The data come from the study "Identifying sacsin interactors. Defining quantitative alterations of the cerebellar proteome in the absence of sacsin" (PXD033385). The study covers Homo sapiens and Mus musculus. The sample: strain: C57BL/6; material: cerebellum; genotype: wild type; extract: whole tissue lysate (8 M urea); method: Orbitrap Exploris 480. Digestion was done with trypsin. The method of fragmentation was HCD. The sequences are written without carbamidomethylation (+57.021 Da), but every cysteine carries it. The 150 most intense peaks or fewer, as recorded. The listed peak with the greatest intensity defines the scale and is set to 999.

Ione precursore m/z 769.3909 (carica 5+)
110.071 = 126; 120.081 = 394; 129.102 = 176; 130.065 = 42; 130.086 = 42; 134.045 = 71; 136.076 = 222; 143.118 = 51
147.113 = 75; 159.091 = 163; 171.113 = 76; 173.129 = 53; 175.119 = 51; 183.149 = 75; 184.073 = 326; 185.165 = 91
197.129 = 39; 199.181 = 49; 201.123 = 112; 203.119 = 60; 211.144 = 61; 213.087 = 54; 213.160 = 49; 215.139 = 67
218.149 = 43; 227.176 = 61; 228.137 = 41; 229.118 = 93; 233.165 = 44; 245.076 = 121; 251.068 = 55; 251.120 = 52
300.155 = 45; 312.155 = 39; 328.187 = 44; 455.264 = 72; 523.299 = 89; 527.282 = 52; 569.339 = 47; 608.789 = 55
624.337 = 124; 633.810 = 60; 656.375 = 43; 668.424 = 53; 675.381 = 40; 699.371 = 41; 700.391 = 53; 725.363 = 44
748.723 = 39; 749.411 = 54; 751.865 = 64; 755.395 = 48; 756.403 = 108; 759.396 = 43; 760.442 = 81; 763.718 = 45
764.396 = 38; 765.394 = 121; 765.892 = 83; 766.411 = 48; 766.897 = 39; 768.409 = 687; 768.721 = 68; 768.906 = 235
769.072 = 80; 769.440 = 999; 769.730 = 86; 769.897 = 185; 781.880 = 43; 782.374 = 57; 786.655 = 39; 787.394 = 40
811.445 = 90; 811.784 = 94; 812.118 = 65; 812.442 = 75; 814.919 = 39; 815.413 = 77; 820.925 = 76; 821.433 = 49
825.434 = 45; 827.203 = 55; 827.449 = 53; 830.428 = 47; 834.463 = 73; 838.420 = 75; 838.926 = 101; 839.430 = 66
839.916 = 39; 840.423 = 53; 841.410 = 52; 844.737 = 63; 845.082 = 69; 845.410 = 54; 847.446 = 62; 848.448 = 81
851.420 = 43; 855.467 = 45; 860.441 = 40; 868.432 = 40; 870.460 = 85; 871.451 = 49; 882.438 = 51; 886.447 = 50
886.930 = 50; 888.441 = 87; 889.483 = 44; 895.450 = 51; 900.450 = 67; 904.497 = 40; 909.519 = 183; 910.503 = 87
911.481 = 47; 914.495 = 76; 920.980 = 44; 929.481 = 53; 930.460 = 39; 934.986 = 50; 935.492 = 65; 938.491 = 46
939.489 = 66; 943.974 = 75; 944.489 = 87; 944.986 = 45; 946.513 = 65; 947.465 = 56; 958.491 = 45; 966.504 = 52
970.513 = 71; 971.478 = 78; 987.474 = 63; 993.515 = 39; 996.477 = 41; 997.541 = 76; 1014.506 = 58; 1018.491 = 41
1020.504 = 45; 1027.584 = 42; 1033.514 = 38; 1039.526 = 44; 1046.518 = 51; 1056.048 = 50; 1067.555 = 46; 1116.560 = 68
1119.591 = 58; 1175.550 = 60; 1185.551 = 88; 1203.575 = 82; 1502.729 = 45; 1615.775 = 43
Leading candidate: LQGTHYSVQSDIWSMGLSLVEMAVGRYPIPPPDAK (confidence 90%)
Mods: none
Theoretical neutral mass: 3841.9172 Da
Error: +0.3 ppm
Backbone bonds with an ion: 13 of 34
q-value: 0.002
Measured neutral mass: 3841.918 Da
Order not fixed by the main ion series: L1-V8, S10-D11, I12-L17, S18-L19, M22-R26, P28-I29, P31-D33
Peak labels: 136.08 = Imm-Y; 129.10 = y1-H2O; 159.09 = Imm-W; 110.07 = Imm-H; 624.34 = y6; 201.12 = y2-NH3; 756.40 = y14²⁺; 870.46 = y16²⁺; 997.54 = y9; 820.93 = y15²⁺; 147.11 = y1; 834.46 = y8; 970.51 = y18²⁺; 987.47 = b18-NH3²⁺; 1014.51 = b9; 608.79 = b11²⁺; 527.28 = y5; 886.45 = b8; 821.43 = y15²⁺+i; 218.15 = y2; 130.09 = y1-NH3; 996.48 = b9-H2O; 868.43 = b8-H2O